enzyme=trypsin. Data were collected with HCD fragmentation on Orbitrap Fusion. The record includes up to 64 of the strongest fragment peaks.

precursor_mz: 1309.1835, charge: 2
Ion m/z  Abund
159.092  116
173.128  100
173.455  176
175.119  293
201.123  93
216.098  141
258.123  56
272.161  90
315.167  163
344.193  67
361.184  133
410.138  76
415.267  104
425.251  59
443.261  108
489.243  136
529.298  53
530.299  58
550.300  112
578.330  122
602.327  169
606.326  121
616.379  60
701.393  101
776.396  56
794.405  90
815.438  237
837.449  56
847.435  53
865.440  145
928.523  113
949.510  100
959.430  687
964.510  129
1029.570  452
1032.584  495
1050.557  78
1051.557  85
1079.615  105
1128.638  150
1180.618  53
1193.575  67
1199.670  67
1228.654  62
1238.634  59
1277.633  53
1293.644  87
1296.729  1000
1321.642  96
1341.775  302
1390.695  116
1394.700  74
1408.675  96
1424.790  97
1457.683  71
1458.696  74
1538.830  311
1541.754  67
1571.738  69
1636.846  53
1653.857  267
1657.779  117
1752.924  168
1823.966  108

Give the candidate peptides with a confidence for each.
KSQVYSTAVDNQPAVTINVLQGER (confident, 99%)

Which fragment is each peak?
y(1)+: 175.12
y(3)+: 361.18
y(4)+: 489.24
y(5)+: 602.33
y(6)+: 701.39
y(7)+: 815.44
y(8)+: 928.52
y(9)+: 1029.57
y(10)+: 1128.64
y(11)+: 1199.67
y(12)+: 1296.73
y(13)+: 1424.79
y(14)+: 1538.83
y(15)+: 1653.86
y(16)+: 1752.92
y(17)+: 1823.97
b(3)+: 344.19
b(4)+: 443.26
b(5)+: 606.33
b(7)+: 794.41
b(8)+: 865.44
b(9)+: 964.51
b(11)+: 1193.58
b(12)+: 1321.64
b(4)-H2O+: 425.25
b(7)-H2O+: 776.40
b(8)-H2O+: 847.44
a(4)+: 415.27
a(5)+: 578.33
a(8)+: 837.45
a(12)+: 1293.64
int. VT-CO: 173.13
int. VT: 201.12
int. SQ: 216.10
int. TAV: 272.16
int. SQV: 315.17

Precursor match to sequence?
The calculated m/z is 1309.1826, so the error is +0.7 ppm.

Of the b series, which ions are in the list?
b3, b4, b5, b7, b8, b9, b11 and b12.

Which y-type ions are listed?
y1, y3, y4, y5, y6, y7, y8, y9, y10, y11, y12, y13, y14, y15, y16 and y17.